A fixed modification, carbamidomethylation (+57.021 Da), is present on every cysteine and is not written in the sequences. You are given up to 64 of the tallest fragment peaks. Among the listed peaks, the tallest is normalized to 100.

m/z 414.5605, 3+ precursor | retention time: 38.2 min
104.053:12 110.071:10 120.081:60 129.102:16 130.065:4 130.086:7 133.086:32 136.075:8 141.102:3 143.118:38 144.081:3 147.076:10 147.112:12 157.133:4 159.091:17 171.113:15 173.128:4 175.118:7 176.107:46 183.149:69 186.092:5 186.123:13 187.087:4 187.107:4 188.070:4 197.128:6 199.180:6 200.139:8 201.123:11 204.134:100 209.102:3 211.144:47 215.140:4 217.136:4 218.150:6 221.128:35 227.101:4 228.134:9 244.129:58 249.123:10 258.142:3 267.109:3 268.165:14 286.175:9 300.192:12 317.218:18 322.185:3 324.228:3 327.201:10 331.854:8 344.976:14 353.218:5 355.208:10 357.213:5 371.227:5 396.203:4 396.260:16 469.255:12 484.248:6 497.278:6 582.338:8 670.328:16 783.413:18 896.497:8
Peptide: FTPLLWEHAK
Estimated probability: 0.99
Mods: none | Chemical formula: C61H88N14O14 | Calculated monoisotopic mass: 1240.6604 Da | Bond coverage: 8 of 9
Explained peaks: immonium F = 120.081 | a2 = 221.128 | y6 = 783.413 | immonium W = 159.091 | y5 = 670.328 | y1-H2O = 129.102 | y1 = 147.112 | y2-NH3 = 201.123 | immonium H = 110.071 | b2 = 249.123 | y3 = 355.208 | y2-H2O = 200.139 | y8^3 = 331.854 | y7 = 896.497 | y1-NH3 = 130.086 | y8^2 = 497.278 | y4 = 484.248 | y2 = 218.150 | internal-PLL = 324.228

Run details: Species of origin: Arabidopsis thaliana. Recorded for this sample: material: anthers; time: flower stage 12-15; genotype: wild type; extract: anti-FLAG immunoprecipitation. Digestion: trypsin. Fragment spectra were generated by HCD and measured on LTQ.